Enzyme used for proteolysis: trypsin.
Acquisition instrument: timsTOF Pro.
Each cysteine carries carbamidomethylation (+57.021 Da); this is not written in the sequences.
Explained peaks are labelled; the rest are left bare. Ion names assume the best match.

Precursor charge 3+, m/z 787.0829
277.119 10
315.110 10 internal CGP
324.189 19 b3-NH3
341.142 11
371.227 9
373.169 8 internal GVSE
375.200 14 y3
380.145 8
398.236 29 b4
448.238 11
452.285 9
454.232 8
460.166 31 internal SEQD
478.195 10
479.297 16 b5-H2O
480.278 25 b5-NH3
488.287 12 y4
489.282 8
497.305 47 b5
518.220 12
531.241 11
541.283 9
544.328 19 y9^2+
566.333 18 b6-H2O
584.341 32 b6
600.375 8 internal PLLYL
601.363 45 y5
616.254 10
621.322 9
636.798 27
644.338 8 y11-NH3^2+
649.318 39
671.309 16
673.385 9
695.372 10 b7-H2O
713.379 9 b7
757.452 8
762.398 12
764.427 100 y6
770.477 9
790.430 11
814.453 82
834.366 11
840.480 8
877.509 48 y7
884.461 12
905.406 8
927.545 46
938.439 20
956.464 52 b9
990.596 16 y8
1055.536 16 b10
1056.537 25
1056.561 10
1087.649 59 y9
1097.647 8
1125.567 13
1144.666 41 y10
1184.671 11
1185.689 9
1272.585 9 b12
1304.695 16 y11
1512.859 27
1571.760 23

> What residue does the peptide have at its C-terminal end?
Lysine, symbol K.

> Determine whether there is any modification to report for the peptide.
Modifications to report: none.

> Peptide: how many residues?
The peptide is 21 residues long.

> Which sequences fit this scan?
- QLVGVSEQDVCGPLLYLINNK (high)

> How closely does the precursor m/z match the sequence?
Computed m/z 787.0824, giving +0.7 ppm error.

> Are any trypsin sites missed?
It has none.

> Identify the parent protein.
Complement C3-like (LOC110514149, A0A8K9XYJ8, Oncorhynchus mykiss), residues 1186 to 1206; it is shared, with other genes numbering 2.

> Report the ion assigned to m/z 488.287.
The annotation at m/z 488.287 is y4, which stands for the last 4 residues (INNK), charge 1+.